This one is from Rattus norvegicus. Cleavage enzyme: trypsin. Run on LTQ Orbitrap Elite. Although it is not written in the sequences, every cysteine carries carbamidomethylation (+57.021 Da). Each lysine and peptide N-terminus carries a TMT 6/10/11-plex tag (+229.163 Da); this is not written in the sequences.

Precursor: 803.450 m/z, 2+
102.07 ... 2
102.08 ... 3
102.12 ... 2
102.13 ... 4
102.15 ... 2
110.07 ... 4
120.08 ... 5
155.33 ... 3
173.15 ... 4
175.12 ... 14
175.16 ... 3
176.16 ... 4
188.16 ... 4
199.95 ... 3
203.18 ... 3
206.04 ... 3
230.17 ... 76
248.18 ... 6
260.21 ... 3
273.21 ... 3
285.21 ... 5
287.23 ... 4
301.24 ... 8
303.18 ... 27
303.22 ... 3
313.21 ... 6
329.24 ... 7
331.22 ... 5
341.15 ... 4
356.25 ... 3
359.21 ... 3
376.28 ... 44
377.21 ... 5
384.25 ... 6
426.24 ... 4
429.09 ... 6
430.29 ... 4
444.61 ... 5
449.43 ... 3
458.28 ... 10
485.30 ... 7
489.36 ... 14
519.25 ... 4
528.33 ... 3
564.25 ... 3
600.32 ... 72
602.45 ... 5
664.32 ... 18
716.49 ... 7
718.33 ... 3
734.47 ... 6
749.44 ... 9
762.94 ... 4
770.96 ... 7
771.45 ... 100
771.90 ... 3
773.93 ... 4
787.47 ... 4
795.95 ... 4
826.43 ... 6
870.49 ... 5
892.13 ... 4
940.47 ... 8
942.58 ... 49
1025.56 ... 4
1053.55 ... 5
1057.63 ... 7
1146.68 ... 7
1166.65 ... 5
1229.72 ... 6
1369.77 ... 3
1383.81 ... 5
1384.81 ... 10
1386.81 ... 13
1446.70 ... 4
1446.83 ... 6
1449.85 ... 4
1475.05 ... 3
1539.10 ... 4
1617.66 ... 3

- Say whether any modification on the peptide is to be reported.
  Yes. The peptide carries the following: oxidation on M1.

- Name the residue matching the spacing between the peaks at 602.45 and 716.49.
  It works out to 114.04, which fits asparagine (N) (residue mass 114.04).

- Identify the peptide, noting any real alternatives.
  M[Oxidation]ATDPENIIK
ID confidence: 0.99

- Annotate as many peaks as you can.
  230.17 tag ion; 376.28 y1; 377.21 b1; 384.25 b2-CH4SO; 485.30 b3-CH4SO; 489.36 y2; 600.32 b4-CH4SO; 602.45 y3; 664.32 b4; 716.49 y4; 771.45 prec-CH4SO++; 942.58 y6; 1057.63 y7

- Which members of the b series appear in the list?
  b1 and b4.

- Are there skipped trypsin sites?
  Zero missed sites.

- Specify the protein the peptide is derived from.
  Synaptophysin (Syp, P07825), residues 164 to 173.

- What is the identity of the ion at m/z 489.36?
  m/z 489.36 is y2: the last 2 residues (IK), charge 1+.